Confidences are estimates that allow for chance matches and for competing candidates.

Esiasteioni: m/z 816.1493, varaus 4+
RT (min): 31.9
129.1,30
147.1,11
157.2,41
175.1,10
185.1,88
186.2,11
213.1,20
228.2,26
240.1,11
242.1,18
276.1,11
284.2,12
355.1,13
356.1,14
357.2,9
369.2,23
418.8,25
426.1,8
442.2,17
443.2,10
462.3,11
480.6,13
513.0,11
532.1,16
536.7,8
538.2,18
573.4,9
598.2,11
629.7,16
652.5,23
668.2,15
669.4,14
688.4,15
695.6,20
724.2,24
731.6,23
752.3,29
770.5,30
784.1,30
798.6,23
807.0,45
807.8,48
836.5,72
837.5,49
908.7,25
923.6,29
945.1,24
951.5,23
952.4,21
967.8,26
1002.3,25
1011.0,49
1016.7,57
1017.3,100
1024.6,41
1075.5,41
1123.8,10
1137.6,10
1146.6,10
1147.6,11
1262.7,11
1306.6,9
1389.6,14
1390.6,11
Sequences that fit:
* ALVQQYEGQQKSPSESSCSSLTSPSPIHSAK: high, 90%
Modifications: none; Calculated mass: 3260.5619 Da; Mass error: +1.9 ppm; Matched intensity: 37%; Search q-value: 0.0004; Observed mass: 3260.568 Da
Fragment matches:
y1-H2O	129.1
y1	147.1
a2	157.2
b2	185.1
b3	284.2
y8²⁺	418.8
y4	442.2
y9²⁺	462.3
y10²⁺	513.0
y5-NH3	538.2
y17³⁺ or b10²⁺	573.4
y6	652.5
y8	836.5
y9	923.6
y19²⁺	951.5
b9	1017.3
y10	1024.6
y11	1137.6

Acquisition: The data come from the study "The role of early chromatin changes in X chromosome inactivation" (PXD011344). The sample analysed here came from Mus musculus. Sample details: strain: TX1072 female embryonic stem cell line or derived clone; material: embryonic stem cell nuclear extract; extract: anti-FLAG immunoprecipitation, on-bead digest. Proteins were subjected to digestion with trypsin. Acquired on Orbitrap Fusion with HCD. Expect fragment mass errors of up to 0.5 m/z.